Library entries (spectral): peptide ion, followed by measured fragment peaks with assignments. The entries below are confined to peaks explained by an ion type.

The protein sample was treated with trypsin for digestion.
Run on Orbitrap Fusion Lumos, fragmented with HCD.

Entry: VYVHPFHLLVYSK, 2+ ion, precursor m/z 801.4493
110.072=16.3 immonium H
129.102=4.3 y1-H2O
136.076=4.0 immonium Y
147.113=4.3 y1
209.140=3.6 internal VH-CO
234.146=12.4 y2
235.146=8.4 a2
237.136=7.4 internal VH
263.140=15.9 b2
397.209=20.3 y3
471.274=15.3 a4
496.280=6.2 y4
497.272=8.7 b8^2
499.269=27.4 b4
552.318=7.9 y9^2
553.814=17.7 b9^2
603.346=18.9 b10^2
608.357=5.8 internal PFHLL
609.361=7.2 y5
611.844=11.4 y10-H2O^2
620.848=25.1 y10^2
670.384=9.1 y11^2
707.427=10.8 internal PFHLLV
751.919=8.7 y12^2
792.446=6.1 prec-H2O^2
792.926=3.8 prec-NH3^2
859.506=6.8 y7
880.453=4.9 b7
993.528=8.0 b8
1006.575=6.8 y8
1085.615=3.9 y9-H2O
1103.629=100.0 y9
1106.622=15.6 b9
1205.685=20.5 b10
1240.685=14.6 y10
1339.769=5.7 y11
1368.749=8.2 b11
Reliability: firm

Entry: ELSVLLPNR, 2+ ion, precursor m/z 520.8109
215.140=64.1 a2
225.124=12.3 b2-H2O
243.135=23.9 b2
312.155=23.7 b3-H2O
386.216=81.8 y3
411.226=30.4 b4-H2O
499.301=58.3 y4
612.385=100.0 y5
711.456=25.7 y6
798.486=96.9 y7
Reliability: firm